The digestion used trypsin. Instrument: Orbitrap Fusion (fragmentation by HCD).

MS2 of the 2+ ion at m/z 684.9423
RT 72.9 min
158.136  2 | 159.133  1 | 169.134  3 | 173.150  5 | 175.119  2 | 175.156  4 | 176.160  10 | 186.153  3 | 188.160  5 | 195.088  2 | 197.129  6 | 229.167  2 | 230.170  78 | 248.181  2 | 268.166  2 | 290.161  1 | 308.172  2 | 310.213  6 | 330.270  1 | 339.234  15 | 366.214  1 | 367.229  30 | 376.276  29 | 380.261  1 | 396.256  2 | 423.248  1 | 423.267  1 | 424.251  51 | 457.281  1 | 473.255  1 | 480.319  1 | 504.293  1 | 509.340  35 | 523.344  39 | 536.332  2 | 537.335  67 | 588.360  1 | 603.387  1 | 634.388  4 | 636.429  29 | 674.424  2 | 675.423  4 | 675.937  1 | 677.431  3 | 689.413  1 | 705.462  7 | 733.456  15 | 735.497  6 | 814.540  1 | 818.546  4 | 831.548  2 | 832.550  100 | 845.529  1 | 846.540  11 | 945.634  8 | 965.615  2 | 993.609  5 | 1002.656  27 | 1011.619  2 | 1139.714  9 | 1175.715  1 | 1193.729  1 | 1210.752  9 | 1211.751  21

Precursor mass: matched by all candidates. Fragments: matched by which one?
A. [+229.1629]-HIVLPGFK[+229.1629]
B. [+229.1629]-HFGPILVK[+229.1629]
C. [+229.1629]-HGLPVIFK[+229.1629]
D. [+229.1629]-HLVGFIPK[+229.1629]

C, peptide [+229.1629]-HGLPVIFK[+229.1629]. Ion matches (b and y): 8 for A, 4 for B, 14 for C and 5 for D.

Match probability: 99%
Fragment assignments: y5 = 832.55, tag ion = 230.17, b3 = 537.34, b2 = 424.25, y2 = 523.34, a3 = 509.34, b1 = 367.23, y1 = 376.28, y3 = 636.43, y7 = 1002.66, b5 = 733.46, a1 = 339.23, b6 = 846.54, y6 = 945.63, a5 = 705.46, y4 = 735.50, int(PV) = 197.13, int(LPV) = 310.21, b7 = 993.61, a6 = 818.55, b4 = 634.39, int(PV-CO) = 169.13, a2 = 396.26, int(GLP) = 268.17, a7 = 965.62, int(PVIF) = 457.28, precursor-H2O²⁺ = 675.94